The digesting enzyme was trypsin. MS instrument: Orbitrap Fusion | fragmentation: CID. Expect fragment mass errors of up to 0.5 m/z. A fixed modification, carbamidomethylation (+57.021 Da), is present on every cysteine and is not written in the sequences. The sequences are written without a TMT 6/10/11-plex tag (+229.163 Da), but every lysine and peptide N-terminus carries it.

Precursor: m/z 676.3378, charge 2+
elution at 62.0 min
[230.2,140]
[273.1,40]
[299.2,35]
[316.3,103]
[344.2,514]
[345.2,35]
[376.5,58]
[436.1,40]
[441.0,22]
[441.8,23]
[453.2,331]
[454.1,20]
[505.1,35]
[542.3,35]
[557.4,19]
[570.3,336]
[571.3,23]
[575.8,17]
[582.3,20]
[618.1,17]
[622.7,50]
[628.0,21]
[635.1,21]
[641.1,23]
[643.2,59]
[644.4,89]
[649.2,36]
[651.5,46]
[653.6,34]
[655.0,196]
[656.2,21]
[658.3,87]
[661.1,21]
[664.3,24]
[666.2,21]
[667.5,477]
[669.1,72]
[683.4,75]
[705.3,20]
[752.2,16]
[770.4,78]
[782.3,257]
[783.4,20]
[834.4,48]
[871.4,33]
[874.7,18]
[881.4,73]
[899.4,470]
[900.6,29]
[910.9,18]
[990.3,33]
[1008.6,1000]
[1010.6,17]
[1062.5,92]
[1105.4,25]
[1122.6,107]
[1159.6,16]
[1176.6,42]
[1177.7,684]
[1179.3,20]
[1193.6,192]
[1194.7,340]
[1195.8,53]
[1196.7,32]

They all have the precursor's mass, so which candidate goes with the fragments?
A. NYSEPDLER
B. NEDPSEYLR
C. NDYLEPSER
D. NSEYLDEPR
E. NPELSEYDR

The answer is E, NPELSEYDR.

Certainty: 99%
Fragment matches:
mz,ion
1008.6,y8
1177.7,b8
344.2,b1
667.5,prec-H2O^2
899.4,b6
570.3,b3
453.2,y3
782.3,y6
316.3,a1
1062.5,b7
770.4,b5
683.4,b4
881.4,b6-H2O
273.1,y2-NH3
436.1,y3-NH3
542.3,a3
990.3,y8-H2O
900.6,b6 isotope
571.3,b3 isotope
783.4,y6 isotope
454.1,y3 isotope
1159.6,b8-H2O